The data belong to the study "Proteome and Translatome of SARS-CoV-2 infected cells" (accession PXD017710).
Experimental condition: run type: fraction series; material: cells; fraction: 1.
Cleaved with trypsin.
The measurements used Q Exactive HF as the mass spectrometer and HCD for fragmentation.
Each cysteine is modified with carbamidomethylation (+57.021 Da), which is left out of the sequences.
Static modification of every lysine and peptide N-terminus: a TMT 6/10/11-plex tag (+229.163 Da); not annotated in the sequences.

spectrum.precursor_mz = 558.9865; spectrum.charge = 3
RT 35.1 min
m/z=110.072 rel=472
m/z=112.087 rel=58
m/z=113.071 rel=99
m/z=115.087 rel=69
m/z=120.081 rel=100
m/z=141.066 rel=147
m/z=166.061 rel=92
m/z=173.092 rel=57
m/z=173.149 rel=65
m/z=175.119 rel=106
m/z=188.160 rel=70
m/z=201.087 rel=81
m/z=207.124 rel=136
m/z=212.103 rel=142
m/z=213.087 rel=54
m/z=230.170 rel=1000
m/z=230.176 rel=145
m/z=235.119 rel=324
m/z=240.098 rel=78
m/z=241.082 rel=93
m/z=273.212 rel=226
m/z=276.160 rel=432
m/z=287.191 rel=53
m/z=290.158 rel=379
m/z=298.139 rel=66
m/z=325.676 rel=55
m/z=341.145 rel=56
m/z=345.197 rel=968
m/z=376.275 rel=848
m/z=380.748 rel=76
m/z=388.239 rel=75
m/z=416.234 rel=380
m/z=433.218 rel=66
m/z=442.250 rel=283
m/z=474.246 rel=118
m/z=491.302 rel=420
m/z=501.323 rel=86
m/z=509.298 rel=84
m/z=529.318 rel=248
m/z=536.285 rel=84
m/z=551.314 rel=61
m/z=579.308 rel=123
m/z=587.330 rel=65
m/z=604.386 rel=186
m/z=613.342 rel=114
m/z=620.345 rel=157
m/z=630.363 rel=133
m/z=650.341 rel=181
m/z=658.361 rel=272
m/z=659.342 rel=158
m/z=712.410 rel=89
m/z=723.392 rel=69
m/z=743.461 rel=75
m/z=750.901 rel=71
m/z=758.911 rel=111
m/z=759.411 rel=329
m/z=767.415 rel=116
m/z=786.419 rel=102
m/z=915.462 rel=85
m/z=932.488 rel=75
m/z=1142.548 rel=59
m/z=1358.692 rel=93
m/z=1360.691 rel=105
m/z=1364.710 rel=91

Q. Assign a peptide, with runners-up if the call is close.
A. GEIEQERIDK 0.95 / GEIEQERLDK 0.05

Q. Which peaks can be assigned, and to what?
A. immonium R-NH3 = 112.087 | cleaved tag = 230.170 | b1 = 287.191 | y1 = 376.275 | y4^2 = 380.748 | a2 = 388.239 | b2 = 416.234 | y2 = 491.302 | a3 = 501.323 | y6^2 = 509.298 | b3 = 529.318 | b7^2 = 536.285 | y3 = 604.386 | y8^2 = 630.363 | b9^2 = 650.341 | b4 = 658.361 | y4-NH3 = 743.461 | b5 = 786.419 | b6 = 915.462